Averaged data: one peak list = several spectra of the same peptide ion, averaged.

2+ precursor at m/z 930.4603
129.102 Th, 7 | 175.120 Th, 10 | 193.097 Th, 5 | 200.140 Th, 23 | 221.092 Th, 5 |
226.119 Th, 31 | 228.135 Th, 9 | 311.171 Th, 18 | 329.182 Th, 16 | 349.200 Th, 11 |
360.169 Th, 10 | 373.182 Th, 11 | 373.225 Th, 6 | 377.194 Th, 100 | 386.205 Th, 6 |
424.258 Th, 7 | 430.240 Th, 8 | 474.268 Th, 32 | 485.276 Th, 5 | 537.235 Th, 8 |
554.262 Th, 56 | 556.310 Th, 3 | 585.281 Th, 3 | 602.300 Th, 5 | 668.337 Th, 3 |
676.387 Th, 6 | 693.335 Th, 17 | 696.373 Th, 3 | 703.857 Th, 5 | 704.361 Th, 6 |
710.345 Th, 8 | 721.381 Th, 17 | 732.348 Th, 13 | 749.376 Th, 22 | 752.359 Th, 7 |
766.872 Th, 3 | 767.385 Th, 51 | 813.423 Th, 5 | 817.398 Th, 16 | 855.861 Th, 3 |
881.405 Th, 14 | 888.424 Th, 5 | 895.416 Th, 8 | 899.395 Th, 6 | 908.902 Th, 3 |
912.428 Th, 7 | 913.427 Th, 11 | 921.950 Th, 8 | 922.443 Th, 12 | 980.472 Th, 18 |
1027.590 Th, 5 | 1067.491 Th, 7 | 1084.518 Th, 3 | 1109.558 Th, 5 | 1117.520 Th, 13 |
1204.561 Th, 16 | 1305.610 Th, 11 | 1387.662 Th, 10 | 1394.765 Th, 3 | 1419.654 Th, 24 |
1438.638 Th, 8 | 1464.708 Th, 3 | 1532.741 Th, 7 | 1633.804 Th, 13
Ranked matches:
1. GIT[Propionyl]INTSHVEYDTPTR (confidence 99%)
Mods: propionylation on T3 | Elemental formula: C80H126N22O29 | Matched intensity: 27% | Bonds covered: 11 of 15
Ions assigned:
- 175.12: y1
- 311.17: INT-H2O internal
- 329.18: INT internal
- 373.23: y3
- 474.27: y4
- 752.36: y6
- 766.87: y13 2+
- 881.41: y7
- 921.95: parent-NH3 2+
- 922.44: parent-NH3 2+ iso1
- 980.47: y8
- 1117.52: y9
- 1204.56: y10
- 1305.61: y11
- 1419.65: y12
- 1532.74: y13

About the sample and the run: The sample was sourced from Escherichia coli. Precursors were fragmented using HCD.